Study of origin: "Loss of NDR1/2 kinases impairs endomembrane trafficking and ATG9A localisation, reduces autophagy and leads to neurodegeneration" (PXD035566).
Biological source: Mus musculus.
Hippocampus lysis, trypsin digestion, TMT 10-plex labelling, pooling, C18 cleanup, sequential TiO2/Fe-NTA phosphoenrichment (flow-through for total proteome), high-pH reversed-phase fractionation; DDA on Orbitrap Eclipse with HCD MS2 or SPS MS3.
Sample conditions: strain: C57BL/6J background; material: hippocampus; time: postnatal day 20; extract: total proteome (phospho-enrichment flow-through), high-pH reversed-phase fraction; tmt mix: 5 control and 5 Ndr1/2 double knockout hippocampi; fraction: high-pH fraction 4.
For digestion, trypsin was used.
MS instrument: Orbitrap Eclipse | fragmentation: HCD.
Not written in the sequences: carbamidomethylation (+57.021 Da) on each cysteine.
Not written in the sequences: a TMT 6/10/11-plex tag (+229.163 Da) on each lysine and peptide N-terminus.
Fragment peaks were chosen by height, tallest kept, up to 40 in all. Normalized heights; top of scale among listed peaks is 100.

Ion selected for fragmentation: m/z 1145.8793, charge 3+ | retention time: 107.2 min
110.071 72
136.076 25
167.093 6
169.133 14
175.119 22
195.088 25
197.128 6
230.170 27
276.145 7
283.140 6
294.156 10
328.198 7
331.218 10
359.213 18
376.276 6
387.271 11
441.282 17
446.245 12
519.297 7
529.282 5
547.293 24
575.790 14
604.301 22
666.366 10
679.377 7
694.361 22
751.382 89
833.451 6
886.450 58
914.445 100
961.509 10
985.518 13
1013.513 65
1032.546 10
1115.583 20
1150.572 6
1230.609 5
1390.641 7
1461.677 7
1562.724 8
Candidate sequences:
- ESTFGYVHGVSGPVVTACDM(ox)AGAAM(ox)YELVR - fairly confident, 90%
Molecular formula: C146[13C]4H232N37[15N]O48S3; Theoretical neutral mass: 3434.6148 Da; Intensity explained: 89%; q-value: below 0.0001
Interpreted peaks:
110.071 72 Imm-H
136.076 25 Imm-Y
167.093 6 int HG-CO
169.133 14 int PV-CO
175.119 22 y1
195.088 25 int HG
197.128 6 int PV
230.170 27 whole tag
276.145 7 unknown
283.140 6 unknown
294.156 10 int VHG
328.198 7 unknown
331.218 10 a1
359.213 18 b1
376.276 6 unknown
387.271 11 y3
441.282 17 unknown
446.245 12 b2
519.297 7 a3
529.282 5 b3-H2O
547.293 24 b3
575.790 14 b8²⁺
604.301 22 b9²⁺
666.366 10 a4
679.377 7 y5
694.361 22 b4
751.382 89 b5
833.451 6 y7-CH4SO
886.450 58 a6
914.445 100 b6
961.509 10 y9-CH4SO
985.518 13 a7
1013.513 65 b7
1032.546 10 y10-CH4SO
1115.583 20 unknown
1150.572 6 b8
1230.609 5 unknown
1390.641 7 unknown
1461.677 7 unknown
1562.724 8 unknown